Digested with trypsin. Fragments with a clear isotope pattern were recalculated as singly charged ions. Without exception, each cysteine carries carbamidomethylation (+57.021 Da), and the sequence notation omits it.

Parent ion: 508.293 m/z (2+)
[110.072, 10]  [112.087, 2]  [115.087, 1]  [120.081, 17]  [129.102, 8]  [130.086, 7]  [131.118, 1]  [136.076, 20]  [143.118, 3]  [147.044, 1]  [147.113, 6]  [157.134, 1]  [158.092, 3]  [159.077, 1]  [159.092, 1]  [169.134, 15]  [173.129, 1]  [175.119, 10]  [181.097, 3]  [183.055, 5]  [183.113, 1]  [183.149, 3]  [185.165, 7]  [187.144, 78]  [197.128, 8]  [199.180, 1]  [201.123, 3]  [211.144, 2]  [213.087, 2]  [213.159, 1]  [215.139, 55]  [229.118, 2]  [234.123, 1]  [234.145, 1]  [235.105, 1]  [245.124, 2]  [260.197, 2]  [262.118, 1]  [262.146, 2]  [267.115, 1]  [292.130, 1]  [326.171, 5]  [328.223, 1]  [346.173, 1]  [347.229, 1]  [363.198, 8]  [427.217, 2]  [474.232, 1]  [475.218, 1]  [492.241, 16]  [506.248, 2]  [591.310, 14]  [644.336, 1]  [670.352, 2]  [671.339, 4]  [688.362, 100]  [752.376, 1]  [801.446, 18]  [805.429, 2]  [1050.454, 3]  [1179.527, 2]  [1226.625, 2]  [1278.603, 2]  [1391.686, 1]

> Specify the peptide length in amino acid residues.
Length: 9 residues.

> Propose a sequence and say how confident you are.
TLLPVETSR (prob. 0.99)

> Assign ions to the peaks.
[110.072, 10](unknown)  [112.087, 2](imm(R-NH3))  [115.087, 1](unknown)  [120.081, 17](unknown)  [129.102, 8](unknown)  [130.086, 7](unknown)  [131.118, 1](unknown)  [136.076, 20](unknown)  [143.118, 3](unknown)  [147.044, 1](unknown)  [147.113, 6](unknown)  [157.134, 1](unknown)  [158.092, 3](y1-NH3)  [159.077, 1](unknown)  [159.092, 1](unknown)  [169.134, 15](unknown)  [173.129, 1](unknown)  [175.119, 10](y1)  [181.097, 3](unknown)  [183.055, 5](unknown)  [183.113, 1](unknown)  [183.149, 3](internal LP-CO)  [185.165, 7](unknown)  [187.144, 78](a2)  [197.128, 8](b2-H2O)  [199.180, 1](unknown)  [201.123, 3](internal VE-CO)  [211.144, 2](internal LP)  [213.087, 2](unknown)  [213.159, 1](unknown)  [215.139, 55](b2)  [229.118, 2](internal VE)  [234.123, 1](unknown)  [234.145, 1](unknown)  [235.105, 1](unknown)  [245.124, 2](y2-NH3)  [260.197, 2](unknown)  [262.118, 1](unknown)  [262.146, 2](unknown)  [267.115, 1](unknown)  [292.130, 1](unknown)  [326.171, 5](internal PVE)  [328.223, 1](b3)  [346.173, 1](y3-NH3)  [347.229, 1](unknown)  [363.198, 8](y3)  [427.217, 2](internal PVET)  [474.232, 1](y4-H2O)  [475.218, 1](y4-NH3)  [492.241, 16](y4)  [506.248, 2](unknown)  [591.310, 14](y5)  [644.336, 1](unknown)  [670.352, 2](y6-H2O)  [671.339, 4](y6-NH3)  [688.362, 100](y6)  [752.376, 1](unknown)  [801.446, 18](y7)  [805.429, 2](unknown)  [1050.454, 3](unknown)  [1179.527, 2](unknown)  [1226.625, 2](unknown)  [1278.603, 2](unknown)  [1391.686, 1](unknown)

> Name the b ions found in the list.
b2 and b3.

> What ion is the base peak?
The peak at m/z 688.362 comes from y6, that is, the last 6 residues (PVETSR), charge 1+.

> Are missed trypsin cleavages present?
No, none.

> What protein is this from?
Dynein heavy chain, cytoplasmic (LOC118274050, A0A9R0EEP0, Spodoptera frugiperda), residues 1551 to 1559 (shared; other genes: 2).